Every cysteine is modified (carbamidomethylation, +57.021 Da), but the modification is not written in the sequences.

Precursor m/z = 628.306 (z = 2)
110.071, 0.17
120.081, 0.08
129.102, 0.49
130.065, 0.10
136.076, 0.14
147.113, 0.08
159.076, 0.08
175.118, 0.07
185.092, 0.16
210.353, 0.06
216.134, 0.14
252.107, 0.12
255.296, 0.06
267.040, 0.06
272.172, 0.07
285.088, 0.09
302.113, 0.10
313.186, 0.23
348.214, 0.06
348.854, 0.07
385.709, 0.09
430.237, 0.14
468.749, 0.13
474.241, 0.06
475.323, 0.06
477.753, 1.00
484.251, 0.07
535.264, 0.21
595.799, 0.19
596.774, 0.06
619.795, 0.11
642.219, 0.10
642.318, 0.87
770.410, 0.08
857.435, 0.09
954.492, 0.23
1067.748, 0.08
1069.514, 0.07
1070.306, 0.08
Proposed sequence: WDPSKPDGTPR, probability 0.99
Modified residues: none | Chemical formula: C55H82N16O18 | Calculated monoisotopic mass: 1254.5993 Da | Share of listed intensity explained: 63% | Bond coverage: 8 of 10 | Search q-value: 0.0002 | Order taken from the database: P6-D7, G8-T9
Assignments: internal GT 159.076 | y1 175.118 | internal PS 185.092 | internal SK 216.134 | y2 272.172 | b2 302.113 | internal PSK 313.186 | y7^2 385.709 | y4 430.237 | y9-18^2 468.749 | y9^2 477.753 | y10^2 535.264 | parent-17^2 619.795 | y6 642.318 | y7 770.410 | y8 857.435 | y9 954.492 | y10 1069.514

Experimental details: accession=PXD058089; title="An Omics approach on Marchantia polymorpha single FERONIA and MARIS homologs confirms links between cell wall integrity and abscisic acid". organism=Marchantia polymorpha. Recorded for this sample: run type: fraction series; material: thallus with rhizoids; pooled conditions: Tak-1, Tak-2, Mpfer-1, Mpmri-1; extract: strong cation exchange fractionation; fraction: SCX fraction 8. Digestion of the proteins employed trypsin. Setup: Q Exactive Plus, HCD.